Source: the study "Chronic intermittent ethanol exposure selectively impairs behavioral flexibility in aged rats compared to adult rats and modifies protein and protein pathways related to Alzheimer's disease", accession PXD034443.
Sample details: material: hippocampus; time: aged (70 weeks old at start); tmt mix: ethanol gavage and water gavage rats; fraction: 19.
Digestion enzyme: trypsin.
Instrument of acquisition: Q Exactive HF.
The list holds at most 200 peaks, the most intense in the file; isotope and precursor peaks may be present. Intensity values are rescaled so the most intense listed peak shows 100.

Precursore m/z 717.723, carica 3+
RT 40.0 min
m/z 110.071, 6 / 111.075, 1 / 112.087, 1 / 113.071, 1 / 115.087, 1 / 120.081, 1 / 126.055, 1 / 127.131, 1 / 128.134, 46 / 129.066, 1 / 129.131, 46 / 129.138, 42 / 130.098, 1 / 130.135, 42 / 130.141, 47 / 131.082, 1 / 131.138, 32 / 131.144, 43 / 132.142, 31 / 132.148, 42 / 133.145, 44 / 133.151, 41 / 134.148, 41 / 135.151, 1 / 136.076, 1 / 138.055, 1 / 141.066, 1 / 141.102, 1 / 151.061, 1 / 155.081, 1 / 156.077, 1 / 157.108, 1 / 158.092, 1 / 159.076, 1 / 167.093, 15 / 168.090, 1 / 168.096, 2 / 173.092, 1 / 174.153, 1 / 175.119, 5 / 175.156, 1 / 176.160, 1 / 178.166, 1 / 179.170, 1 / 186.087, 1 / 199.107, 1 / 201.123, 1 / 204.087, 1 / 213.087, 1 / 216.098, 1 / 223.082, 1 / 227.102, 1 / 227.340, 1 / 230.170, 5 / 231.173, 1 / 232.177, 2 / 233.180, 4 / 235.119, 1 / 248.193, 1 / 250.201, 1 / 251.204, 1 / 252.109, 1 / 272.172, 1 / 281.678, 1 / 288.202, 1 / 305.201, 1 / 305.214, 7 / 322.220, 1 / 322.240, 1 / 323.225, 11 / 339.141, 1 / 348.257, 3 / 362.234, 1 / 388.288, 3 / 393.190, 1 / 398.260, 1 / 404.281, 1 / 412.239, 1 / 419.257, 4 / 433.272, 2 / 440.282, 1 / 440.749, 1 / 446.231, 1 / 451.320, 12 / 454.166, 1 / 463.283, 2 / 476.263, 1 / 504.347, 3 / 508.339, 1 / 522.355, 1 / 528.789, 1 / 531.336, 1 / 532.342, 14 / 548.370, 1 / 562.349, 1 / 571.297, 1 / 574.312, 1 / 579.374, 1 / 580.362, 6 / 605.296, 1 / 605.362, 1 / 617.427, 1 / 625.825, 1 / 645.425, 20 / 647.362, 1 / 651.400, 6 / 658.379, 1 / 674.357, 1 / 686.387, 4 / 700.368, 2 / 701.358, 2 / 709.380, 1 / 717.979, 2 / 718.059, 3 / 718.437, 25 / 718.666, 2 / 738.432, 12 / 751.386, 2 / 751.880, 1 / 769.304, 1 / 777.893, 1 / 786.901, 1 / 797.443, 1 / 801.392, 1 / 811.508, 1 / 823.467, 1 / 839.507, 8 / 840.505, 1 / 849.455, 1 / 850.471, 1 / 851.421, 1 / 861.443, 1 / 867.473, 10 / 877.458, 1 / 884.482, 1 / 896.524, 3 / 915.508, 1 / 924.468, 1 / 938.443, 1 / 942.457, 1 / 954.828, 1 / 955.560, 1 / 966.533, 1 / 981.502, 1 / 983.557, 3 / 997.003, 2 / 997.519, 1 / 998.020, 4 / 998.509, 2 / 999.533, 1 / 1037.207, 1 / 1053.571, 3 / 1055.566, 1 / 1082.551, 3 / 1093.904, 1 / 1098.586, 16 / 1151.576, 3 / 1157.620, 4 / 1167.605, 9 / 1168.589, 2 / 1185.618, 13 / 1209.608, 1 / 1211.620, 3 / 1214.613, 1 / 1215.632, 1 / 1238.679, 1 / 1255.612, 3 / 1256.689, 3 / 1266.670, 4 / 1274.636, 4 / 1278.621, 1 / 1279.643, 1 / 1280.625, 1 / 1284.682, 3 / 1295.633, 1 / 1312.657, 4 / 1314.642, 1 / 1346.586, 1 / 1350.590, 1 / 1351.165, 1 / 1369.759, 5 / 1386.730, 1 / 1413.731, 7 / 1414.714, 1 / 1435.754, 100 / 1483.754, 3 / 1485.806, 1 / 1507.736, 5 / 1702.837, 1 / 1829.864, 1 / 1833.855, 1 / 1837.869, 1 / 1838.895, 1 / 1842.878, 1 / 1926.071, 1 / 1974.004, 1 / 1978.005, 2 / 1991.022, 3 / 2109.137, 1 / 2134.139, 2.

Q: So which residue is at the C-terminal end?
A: Lysine, symbol K.

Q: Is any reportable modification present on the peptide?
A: Yes. To be listed: a TMTpro tag on the N-terminus, carbamidomethylation on H4 and a TMTpro tag on K14.

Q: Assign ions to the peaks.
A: 110.07 -> H immonium, 111.08 -> H immonium isotope, 127.13 -> tag reporter, 128.13 -> tag reporter, 129.13 -> tag reporter, 129.14 -> tag reporter, 130.14 -> tag reporter, 130.14 -> tag reporter, 131.08 -> int(SA-CO), 131.14 -> tag reporter, 131.14 -> tag reporter, 132.14 -> tag reporter, 132.15 -> tag reporter, 133.15 -> tag reporter, 133.15 -> tag reporter, 134.15 -> tag reporter, 135.15 -> tag reporter, 141.07 -> int(SA-H2O), 159.08 -> int(SA), 252.11 -> int(H[+57.0215]G), 281.68 -> y2-H2O²⁺, 305.21 -> intact tag, 339.14 -> int(H[+57.0215]GS), 419.26 -> b1, 451.32 -> y1, 454.17 -> int(H[+57.0215]GSD), 504.35 -> a2, 532.34 -> b2, 562.35 -> y2-H2O, 580.36 -> y2, 617.43 -> a3, 645.43 -> b3, 651.40 -> y3, 738.43 -> y4, 777.89 -> b12-NH3²⁺, 811.51 -> a4, 839.51 -> b4, 840.51 -> b4 isotope, 849.46 -> y5-H2O, 867.47 -> y5, 896.52 -> b5, 955.56 -> a6, 983.56 -> b6, 1053.57 -> y7, 1098.59 -> b7, 1151.58 -> y8-NH3, 1157.62 -> a8, 1167.61 -> b8-H2O, 1185.62 -> b8, 1256.69 -> a9, 1266.67 -> b9-H2O, 1284.68 -> b9, 1295.63 -> y10-NH3, 1312.66 -> y10, 1413.73 -> b10

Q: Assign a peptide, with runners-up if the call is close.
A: {"[+304.2071]-NIIH[+57.0215]GSDSVESAEK[+304.2071]": "90%"}

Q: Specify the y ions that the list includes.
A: y1, y2, y3, y4, y5, y7 and y10.

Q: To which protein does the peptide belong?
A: Nucleoside diphosphate kinase B (Nme2, P19804), residues 115 to 128; number of other genes with the same peptide: 2.